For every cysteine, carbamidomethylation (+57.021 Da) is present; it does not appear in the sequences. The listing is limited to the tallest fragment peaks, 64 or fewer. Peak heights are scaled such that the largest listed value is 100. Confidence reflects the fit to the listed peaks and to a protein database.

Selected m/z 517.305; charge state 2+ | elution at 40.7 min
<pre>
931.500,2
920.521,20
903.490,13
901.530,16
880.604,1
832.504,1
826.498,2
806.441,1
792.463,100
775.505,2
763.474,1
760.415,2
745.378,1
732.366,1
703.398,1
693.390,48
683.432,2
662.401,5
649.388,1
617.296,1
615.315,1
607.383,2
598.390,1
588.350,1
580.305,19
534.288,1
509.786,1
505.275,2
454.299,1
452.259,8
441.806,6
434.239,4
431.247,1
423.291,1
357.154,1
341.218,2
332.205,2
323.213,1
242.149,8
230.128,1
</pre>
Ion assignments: 580.305 [y4], 693.390 [y5], 792.463 [y6], 920.521 [y7], 242.149 [b2], 341.218 [b3], 454.299 [b4], 434.239 [y3-17], 903.490 [y7-17], 323.213 [b3-18]
Candidates, best first:
- IQVLEYLR (very high)
Mods: none; Elemental formula: C48H80N12O13; Intensity explained: 75%; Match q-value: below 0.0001; Source protein: Glycosyl transferase family 2 (BKM63_21335, A0A1J7BMZ4); Protein's organism: Flavobacterium johnsoniae

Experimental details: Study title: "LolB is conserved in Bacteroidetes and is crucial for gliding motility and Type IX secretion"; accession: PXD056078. The origin of the sample is Flavobacterium johnsoniae. The peptides result from digestion with trypsin. Instrument: timsTOF Pro.